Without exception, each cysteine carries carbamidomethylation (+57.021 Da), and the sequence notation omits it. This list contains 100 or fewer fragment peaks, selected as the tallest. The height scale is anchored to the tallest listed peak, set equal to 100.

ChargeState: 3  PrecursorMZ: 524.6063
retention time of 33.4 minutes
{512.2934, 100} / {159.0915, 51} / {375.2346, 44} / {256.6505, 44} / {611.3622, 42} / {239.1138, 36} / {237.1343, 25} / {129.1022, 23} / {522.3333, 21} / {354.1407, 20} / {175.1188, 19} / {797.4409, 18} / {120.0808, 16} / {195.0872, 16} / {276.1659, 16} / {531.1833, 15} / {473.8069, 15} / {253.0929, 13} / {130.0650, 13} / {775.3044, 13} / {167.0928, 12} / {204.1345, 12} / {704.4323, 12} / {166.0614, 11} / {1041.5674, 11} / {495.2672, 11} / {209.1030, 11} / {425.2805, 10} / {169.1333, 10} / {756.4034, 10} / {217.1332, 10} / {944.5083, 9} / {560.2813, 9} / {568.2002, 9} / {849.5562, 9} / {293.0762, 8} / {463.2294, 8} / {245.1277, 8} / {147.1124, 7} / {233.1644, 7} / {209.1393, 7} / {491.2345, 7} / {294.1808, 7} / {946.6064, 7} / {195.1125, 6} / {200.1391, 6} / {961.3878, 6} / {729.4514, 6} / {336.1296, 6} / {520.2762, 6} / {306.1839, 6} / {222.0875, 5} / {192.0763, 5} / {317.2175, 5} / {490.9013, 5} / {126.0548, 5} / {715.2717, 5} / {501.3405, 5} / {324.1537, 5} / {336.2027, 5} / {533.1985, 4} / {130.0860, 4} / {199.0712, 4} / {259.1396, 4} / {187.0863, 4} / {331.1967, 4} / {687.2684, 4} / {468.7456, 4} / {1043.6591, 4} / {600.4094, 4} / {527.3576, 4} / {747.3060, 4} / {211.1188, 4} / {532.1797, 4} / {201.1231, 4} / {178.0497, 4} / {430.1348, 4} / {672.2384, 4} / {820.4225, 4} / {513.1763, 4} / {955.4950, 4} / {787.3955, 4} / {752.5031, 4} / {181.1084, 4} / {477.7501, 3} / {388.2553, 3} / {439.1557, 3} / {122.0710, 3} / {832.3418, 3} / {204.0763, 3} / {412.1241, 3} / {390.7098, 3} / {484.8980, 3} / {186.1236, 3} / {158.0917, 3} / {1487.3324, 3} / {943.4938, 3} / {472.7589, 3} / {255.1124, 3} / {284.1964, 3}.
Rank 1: AHDDEFKEVIALGK (90%)
Modified residues: none
Formula: C70H110N18O23
Theoretical neutral mass: 1570.7991 Da
Intensity explained: 12%
Annotation:
m/z 147.1124: y(1)
m/z 204.1345: y(2)
m/z 317.2175: y(3)
m/z 388.2553: y(4)
m/z 501.3405: y(5)
m/z 600.4094: y(6)
m/z 729.4514: y(7)
m/z 209.1030: b(2)
m/z 439.1557: b(4)
m/z 568.2002: b(5)
m/z 715.2717: b(6)
m/z 129.1022: y(1)-H2O
m/z 130.0860: y(1)-NH3
m/z 186.1236: y(2)-H2O
m/z 181.1084: a(2)
m/z 120.0808: F immonium
Further peaks fit a co-eluting peptide: VHPEPPVVPVPPPPKPAIVK (4+), giving b(2) 237.1343, b(4) 463.2294, y(5) 527.3576, b(5) 560.2813, y(7) 752.5031, b(7) 756.4034, y(8) 849.5562, y(9) 946.6064, y(10) 1043.6591

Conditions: Protease for the digest: trypsin. Mass spectrometer used: Orbitrap Fusion.